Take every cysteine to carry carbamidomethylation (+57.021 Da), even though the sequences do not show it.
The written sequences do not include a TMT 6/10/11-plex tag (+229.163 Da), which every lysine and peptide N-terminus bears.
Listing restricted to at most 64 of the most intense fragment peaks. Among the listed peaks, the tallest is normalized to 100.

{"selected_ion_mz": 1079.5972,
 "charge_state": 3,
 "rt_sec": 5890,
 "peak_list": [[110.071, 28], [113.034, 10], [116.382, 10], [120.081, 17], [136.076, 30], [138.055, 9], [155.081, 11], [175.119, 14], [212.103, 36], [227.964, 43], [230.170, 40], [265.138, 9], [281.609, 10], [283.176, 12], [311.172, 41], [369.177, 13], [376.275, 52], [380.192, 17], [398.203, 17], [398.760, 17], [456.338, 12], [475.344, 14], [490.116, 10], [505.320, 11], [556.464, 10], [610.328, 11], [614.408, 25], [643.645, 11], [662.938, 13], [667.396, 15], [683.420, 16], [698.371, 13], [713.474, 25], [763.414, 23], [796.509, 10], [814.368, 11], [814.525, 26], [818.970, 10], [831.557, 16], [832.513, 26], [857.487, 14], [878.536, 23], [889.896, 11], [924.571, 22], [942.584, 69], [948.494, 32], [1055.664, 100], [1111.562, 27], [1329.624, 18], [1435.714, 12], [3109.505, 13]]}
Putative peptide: ILASVTQLPNVSTQILSMYGQGSNEK 90%
Modifications: only the fixed ones
Elemental formula: C136[13C]8H240N34[15N]2O45S
Calculated mass: 3235.7528 Da
Error: +5.2 ppm
Backbone bonds with an ion: 12 of 25
Protein: Nuclear pore complex protein Nup205 (Nup205, Q8IQV9)
Location: 920-945
Protein's organism: Drosophila melanogaster
Precursor neutral mass: 3235.770 Da
Stretches of unproven order: I1-L2, A3-S4, P9-L16, S17-M18, G20-Q21, G22-N24
What each peak is: 376.275 -> y1 +K, 505.320 -> y2 +E, 763.414 -> y5 +GSN, 948.494 -> y7 +GQ, 1111.562 -> y8 +Y, 1329.624 -> y10 +SM, 456.338 -> b2 +IL, 614.408 -> b4 +AS, 713.474 -> b5 +V, 814.525 -> b6 +T, 942.584 -> b7 +Q, 1055.664 -> b8 +L, 796.509 -> b6-H2O, 924.571 -> b7-H2O, 212.103 -> internal-PN, 311.172 -> internal-PNV, 398.203 -> internal-PNVS, 136.076 -> immonium Y, 230.170 -> tag ion

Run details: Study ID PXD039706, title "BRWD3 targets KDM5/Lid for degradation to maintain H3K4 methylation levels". Origin (species): Drosophila melanogaster. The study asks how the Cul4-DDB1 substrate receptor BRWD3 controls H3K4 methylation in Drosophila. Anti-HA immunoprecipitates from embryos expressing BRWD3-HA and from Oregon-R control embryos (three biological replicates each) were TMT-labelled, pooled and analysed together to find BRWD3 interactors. The sample: material: embryos; time: 18-24 h after egg laying; extract: anti-HA immunoprecipitation; mixed conditions: BRWD3-HA IP and Oregon-R control IP, 3 replicates each. Enzymatic digestion was performed using trypsin. Mass spectrometer: Orbitrap Fusion. Fragmentation method: HCD.